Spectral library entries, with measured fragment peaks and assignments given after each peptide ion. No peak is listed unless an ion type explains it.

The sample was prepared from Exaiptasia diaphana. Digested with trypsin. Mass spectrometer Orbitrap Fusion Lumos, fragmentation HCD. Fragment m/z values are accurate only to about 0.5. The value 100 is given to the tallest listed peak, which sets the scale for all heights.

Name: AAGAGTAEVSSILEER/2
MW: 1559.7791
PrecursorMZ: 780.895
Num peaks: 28
175.18 31 y1
200.13 55 b3
243.16 28 a4
271.13 18 b4
286.19 17 y2-H2O
304.13 29 y2
328.18 17 b5
411.29 28 b6-H2O
429.34 16 b6
433.26 17 y3
482.26 21 b7-H2O
546.44 29 y4
745.64 19 y15++
746.44 40 y6
747.45 17 y6 isotope
833.50 100 y7
834.47 33 y7 isotope
932.52 91 y8
933.50 35 y8 isotope
1015.56 24 b12
1061.61 90 y9
1062.56 40 y9 isotope
1132.65 90 y10
1133.65 36 y10 isotope
1233.65 29 y11
1234.72 20 y11 isotope
1290.70 74 y12
1291.75 33 y12 isotope
Chance of being right: 0.99